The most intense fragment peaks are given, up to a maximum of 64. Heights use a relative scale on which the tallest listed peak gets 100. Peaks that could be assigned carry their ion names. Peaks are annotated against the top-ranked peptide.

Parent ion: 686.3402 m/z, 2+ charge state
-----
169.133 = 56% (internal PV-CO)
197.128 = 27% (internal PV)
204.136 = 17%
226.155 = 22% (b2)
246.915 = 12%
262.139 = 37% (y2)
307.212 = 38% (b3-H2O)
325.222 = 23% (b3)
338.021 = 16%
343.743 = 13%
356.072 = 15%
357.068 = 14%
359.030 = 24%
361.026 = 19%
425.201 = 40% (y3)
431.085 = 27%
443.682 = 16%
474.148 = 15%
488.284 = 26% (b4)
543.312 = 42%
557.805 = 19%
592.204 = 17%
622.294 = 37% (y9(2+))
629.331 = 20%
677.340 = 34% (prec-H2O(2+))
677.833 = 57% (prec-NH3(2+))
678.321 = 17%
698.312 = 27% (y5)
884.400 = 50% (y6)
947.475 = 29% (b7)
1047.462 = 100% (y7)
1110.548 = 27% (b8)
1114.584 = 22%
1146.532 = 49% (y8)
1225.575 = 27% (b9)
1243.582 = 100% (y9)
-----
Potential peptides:
  KPVYWC(+57.02)IYDK [0.99]
Modified residues: carbamidomethylation on C6 | Elemental formula: C66H94N14O16S | Calculated monoisotopic mass: 1370.6693 Da | Error: -2.5 ppm | Cleavages seen: 8 of 9 | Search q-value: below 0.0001 | Protein: Isoleucine--tRNA ligase (ileS, O66651) | Protein positions: 188-197 | Observed mass: 1370.666 Da | Order not fixed by the main ion series: C6-I7

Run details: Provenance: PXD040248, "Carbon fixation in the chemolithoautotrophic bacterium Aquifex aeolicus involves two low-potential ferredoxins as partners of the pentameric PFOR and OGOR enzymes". The sample under study is from Aquifex aeolicus. Conditions of this sample: strain: VF5; material: cells; medium: SME mineral medium with H2/CO2 and thiosulfate; time: late exponential phase; extract: soluble fraction. Protein cleavage by trypsin. The instrument was Q Exactive, and the fragmentation method was HCD.